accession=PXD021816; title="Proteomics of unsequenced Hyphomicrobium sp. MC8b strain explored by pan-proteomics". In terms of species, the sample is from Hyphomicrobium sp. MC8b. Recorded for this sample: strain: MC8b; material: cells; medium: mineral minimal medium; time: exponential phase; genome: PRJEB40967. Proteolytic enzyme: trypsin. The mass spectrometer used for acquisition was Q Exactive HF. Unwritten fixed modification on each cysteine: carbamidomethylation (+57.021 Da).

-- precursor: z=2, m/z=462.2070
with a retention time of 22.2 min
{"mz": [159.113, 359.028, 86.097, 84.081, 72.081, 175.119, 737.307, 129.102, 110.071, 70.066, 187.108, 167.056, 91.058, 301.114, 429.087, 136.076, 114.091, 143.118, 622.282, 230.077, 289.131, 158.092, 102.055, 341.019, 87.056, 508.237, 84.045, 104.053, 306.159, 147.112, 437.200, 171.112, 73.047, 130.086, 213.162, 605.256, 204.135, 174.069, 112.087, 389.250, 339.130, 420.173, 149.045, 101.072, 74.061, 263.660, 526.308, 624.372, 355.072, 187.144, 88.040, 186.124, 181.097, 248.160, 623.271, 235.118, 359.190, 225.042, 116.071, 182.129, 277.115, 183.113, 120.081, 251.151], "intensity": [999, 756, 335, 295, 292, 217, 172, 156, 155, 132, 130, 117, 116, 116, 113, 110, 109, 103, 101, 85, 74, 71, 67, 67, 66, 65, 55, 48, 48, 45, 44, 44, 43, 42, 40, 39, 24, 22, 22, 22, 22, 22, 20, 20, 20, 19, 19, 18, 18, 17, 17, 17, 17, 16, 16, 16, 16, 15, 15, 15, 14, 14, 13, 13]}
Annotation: 72.081 [immonium V], 87.056 [immonium N], 88.040 [immonium D], 104.053 [immonium M], 112.087 [immonium R-NH3], 158.092 [y1-NH3], 159.113 [a2], 175.119 [y1], 187.108 [b2], 289.131 [y2-NH3], 301.114 [internal DNA], 306.159 [y2], 420.173 [y3-NH3], 437.200 [y3], 508.237 [y4], 605.256 [y5-NH3], 622.282 [y5], 737.307 [y6]
Rank 1: SVDNAMMR (near certain)
Formula: C35H62N12O13S2
Calculated monoisotopic mass: 922.4001 Da
Error: -0.7 ppm
Bond coverage: 6 of 7
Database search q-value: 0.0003
Observed mass: 922.399 Da
Order taken from the database: S1-V2